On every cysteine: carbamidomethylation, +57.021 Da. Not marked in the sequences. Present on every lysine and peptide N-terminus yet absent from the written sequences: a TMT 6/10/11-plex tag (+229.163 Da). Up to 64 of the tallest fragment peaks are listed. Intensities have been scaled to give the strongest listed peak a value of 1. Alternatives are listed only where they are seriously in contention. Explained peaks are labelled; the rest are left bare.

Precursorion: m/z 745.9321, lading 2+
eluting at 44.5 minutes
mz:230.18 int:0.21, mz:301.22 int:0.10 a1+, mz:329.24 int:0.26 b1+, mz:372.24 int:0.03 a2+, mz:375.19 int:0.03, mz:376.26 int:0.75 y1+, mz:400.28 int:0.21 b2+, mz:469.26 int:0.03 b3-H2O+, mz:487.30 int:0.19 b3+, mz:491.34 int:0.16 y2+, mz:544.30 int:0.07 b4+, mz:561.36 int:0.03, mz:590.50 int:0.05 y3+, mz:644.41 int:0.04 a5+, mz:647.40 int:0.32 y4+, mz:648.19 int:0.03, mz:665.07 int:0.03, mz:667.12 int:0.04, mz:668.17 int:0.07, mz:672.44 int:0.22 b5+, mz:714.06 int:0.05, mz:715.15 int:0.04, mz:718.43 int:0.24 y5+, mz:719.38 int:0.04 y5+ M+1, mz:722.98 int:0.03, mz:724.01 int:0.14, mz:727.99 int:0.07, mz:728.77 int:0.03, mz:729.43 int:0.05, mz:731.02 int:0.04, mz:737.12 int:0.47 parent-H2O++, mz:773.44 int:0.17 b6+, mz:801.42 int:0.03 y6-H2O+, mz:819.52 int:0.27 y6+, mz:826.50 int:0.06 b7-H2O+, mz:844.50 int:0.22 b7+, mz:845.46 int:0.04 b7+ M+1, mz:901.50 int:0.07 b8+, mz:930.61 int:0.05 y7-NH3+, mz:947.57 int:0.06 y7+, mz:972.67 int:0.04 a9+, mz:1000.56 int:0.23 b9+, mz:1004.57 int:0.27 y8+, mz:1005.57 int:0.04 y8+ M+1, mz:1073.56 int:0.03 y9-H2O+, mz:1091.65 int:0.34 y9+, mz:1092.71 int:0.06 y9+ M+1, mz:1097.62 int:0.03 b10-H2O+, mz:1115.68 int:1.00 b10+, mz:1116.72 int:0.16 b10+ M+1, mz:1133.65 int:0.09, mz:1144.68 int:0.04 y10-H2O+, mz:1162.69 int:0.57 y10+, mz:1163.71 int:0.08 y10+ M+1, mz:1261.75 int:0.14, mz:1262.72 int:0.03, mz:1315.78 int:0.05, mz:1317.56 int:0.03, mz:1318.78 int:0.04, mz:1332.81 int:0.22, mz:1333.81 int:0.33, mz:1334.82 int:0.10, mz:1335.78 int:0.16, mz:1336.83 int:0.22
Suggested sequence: VASGQTAGVDK - secure
Modified residues: only the fixed ones
Bond coverage: 10 of 10
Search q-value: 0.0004
Protein match: Echinoderm microtubule-associated protein-like 3 (Eml3, Q8VC03)
Location: 321-331
Protein's organism: Mus musculus
Order taken from the database: none

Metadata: Sample: Mus musculus. The enzyme used for digestion was trypsin. Fragmentation: CID; instrument: Orbitrap Fusion Lumos. Fragment tolerance: 0.5 m/z.